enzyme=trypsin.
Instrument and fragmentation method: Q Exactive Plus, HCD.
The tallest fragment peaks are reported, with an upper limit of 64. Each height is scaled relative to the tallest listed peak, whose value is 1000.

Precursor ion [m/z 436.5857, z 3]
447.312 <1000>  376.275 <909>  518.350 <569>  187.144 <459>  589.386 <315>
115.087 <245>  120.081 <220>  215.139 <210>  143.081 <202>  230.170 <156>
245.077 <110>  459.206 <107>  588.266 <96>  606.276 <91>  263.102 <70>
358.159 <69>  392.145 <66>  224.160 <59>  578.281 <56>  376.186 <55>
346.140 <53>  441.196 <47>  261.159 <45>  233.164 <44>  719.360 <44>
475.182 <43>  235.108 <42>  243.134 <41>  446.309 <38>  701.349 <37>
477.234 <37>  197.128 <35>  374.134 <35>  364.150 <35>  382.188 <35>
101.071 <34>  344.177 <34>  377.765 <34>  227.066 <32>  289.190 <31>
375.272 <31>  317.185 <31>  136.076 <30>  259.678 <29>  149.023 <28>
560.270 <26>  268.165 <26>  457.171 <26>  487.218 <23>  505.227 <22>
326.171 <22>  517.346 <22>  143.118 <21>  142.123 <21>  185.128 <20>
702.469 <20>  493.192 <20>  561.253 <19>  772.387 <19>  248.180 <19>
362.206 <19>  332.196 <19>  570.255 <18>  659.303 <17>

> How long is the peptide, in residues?
10 residues.

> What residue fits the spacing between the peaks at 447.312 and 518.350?
The two peaks differ by 71.038; this matches alanine (A), residue mass 71.037.

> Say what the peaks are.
{"y1": 376.275, "y2": 447.312, "y2^2+": 224.160, "y3": 518.350, "y3^2+": 259.678, "y4": 589.386, "y5": 702.469, "b2": 215.139, "b3": 344.177, "b4": 459.206, "b5": 606.276, "b6": 719.360, "b2-18": 197.128, "b3-18": 326.171, "b4-18": 441.196, "b5-18": 588.266, "b6-18": 701.349, "b7-18": 772.387, "a2": 187.144, "a5": 578.281, "int AA-28": 115.087, "int AA": 143.081, "int LA": 185.128, "int ED-18": 227.066, "int FL-28": 233.164, "int DF-28": 235.108, "int LE": 243.134, "int ED": 245.077, "int FL": 261.159, "int DF": 263.102, "int FLA": 332.196, "int LED": 358.159, "int EDF-18": 374.134, "int DFL": 376.186, "int EDF": 392.145, "int LEDF": 505.227, "Imm-F": 120.081, "whole tag": 230.170}

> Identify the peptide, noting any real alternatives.
TLEDFLAAAK[+229.1629]
Reliability: firm

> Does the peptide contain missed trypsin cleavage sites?
Zero missed sites.

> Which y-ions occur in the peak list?
y1, y2, y3, y4 and y5.

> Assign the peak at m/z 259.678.
That peak, m/z 259.678, is y3^2+: the last 3 residues (AAK), charge 2+.

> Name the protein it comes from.
Tripartite tricarboxylate transporter substrate binding protein (DQK91_02585, A0A6P1ZQS4), residues 137 to 146.